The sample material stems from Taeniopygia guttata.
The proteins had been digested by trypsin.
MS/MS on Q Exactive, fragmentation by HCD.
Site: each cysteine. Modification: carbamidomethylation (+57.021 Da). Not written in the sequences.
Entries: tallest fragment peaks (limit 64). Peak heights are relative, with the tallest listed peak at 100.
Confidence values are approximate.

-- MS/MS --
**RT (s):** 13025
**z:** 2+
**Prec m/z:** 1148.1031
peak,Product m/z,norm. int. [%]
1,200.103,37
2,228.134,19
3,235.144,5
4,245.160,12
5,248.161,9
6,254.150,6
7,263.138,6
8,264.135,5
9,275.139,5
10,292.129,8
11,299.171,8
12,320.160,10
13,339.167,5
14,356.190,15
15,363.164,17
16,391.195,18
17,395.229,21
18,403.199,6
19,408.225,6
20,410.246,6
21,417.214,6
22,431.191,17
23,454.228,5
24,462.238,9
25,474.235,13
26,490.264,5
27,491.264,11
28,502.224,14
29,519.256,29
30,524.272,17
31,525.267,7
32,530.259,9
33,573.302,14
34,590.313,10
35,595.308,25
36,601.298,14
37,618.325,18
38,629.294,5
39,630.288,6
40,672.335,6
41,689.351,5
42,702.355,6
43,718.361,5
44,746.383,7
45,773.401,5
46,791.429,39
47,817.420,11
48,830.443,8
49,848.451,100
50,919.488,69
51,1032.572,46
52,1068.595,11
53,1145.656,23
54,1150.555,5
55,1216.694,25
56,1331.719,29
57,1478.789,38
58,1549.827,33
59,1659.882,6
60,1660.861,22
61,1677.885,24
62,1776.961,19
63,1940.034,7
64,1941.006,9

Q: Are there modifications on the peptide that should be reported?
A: None.

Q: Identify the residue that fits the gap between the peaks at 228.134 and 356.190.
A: The two peaks differ by 128.056; this matches glutamine (Q), residue mass 128.059.

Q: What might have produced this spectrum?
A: GVAQYVQAFDALLAGPVAEFTK (firm, 99%)

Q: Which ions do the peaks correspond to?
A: internal-AQ at 200.103 | b3 at 228.134 | internal-YV-28 at 235.144 | y2 at 248.161 | internal-GPV at 254.150 | internal-YV at 263.138 | internal-QY-28 at 264.135 | internal-QY at 292.129 | internal-VAQ at 299.171 | b4-17 at 339.167 | b4 at 356.190 | internal-AQY at 363.164 | internal-QYV at 391.195 | y3 at 395.229 | internal-VAQY at 462.238 | a5 at 491.264 | b5-17 at 502.224 | b5 at 519.256 | y4 at 524.272 | y5 at 595.308 | b6-17 at 601.298 | b6 at 618.325 | b7 at 746.383 | y7 at 791.429 | b8 at 817.420 | y8-18 at 830.443 | y8 at 848.451 | y9 at 919.488 | y10 at 1032.572 | y11 at 1145.656 | b11 at 1150.555 | y12 at 1216.694 | y13 at 1331.719 | y14 at 1478.789 | y15 at 1549.827 | y16-18 at 1659.882 | y16-17 at 1660.861 | y16 at 1677.885 | y17 at 1776.961

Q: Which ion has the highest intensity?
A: m/z 848.451 is y8: the last 8 residues (GPVAEFTK), charge 1+.